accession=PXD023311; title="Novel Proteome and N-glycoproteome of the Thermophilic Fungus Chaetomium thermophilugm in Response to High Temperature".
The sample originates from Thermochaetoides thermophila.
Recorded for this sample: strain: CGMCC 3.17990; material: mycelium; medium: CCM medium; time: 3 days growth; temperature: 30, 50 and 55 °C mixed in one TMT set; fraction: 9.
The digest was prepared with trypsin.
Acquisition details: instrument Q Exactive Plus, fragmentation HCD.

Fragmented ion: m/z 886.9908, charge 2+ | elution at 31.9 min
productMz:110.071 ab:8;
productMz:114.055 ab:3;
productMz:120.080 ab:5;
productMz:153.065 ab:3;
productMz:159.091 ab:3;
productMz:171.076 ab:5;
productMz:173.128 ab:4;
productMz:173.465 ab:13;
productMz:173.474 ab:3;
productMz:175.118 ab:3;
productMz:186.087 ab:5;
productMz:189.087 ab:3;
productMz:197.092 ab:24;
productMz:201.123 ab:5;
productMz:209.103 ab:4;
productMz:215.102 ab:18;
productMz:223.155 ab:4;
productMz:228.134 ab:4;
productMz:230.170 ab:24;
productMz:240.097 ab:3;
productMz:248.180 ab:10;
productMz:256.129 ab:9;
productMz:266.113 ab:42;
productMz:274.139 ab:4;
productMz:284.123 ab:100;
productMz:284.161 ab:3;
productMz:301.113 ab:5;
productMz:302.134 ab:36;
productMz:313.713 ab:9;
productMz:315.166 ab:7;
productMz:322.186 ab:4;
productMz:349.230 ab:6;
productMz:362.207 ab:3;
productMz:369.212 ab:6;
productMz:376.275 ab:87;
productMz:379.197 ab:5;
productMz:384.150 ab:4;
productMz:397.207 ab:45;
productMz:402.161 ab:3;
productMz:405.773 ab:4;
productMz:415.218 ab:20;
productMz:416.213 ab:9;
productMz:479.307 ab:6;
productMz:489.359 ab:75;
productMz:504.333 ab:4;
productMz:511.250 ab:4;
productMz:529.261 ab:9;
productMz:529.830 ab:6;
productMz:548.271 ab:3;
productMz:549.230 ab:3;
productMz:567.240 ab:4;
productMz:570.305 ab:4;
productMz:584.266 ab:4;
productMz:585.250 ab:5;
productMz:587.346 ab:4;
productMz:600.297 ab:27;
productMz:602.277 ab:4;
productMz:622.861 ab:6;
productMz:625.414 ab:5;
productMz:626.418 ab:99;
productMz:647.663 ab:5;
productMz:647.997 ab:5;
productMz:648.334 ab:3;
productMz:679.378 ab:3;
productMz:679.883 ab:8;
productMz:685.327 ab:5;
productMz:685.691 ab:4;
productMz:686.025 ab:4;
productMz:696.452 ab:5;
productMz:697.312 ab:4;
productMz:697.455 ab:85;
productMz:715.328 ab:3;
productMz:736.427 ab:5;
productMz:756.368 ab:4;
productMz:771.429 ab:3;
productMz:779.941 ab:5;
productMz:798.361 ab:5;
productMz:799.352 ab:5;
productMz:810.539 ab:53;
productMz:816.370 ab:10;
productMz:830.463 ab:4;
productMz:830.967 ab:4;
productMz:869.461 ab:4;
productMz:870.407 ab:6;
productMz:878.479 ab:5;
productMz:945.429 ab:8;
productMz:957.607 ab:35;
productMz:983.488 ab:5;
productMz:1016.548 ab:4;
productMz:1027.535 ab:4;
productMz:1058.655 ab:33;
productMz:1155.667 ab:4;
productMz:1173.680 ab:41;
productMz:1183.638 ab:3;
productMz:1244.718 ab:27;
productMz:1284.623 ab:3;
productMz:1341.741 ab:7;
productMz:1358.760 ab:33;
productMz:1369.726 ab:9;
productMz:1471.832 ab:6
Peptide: (+42.01)-ATSLNADTFLAHIK(+229.16) - 99%
Modifications: acetylation on the N-terminus and a TMT 6/10/11-plex tag on K14
Formula: C77[13C]4H130N19[15N]O24
Mass error: -0.1 ppm
Cleavages seen: 13 of 13
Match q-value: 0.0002
Organism: Chaetomium thermophilum
Observed mass: 1771.967 Da
Residues whose order the peaks leave open: none
Fragment ions: 110.071 imm H, 114.055 b1, 120.080 imm F, 171.076 int. TS-18, 173.128 int. SL-28, 186.087 int. NA, 189.087 int. TS, 197.092 b2-18, 201.123 int. SL, 209.103 int. AH, 215.102 b2, 228.134 int. LN, 230.170 tag ion, 274.139 a3, 284.123 b3-18, 301.113 int. NAD, 302.134 b3, 315.166 int. SLN, 322.186 int. LAH, 362.207 int. TFL, 376.275 y1, 397.207 b4-18, 402.161 int. NADT, 415.218 b4, 416.213 int. TSLN, 489.359 y2, 511.250 b5-18, 529.261 b5, 529.830 y7(2+), 587.346 y8(2+), 600.297 b6, 622.861 y9(2+), 626.418 y3, 679.883 y10(2+), 697.312 b7-18, 697.455 y4, 715.328 b7, 736.427 y11(2+), 771.429 y12-17(2+), 779.941 y12(2+), 798.361 b8-18, 799.352 b8-17, 810.539 y5, 816.370 b8, 830.463 y13(2+), 830.967 y13(2+) M+1, 878.479 p-17(2+), 945.429 b9-18, 957.607 y6, 1058.655 y7, 1155.667 y8-18, 1173.680 y8, 1244.718 y9, 1284.623 b12, 1341.741 y10-17, 1358.760 y10, 1471.832 y11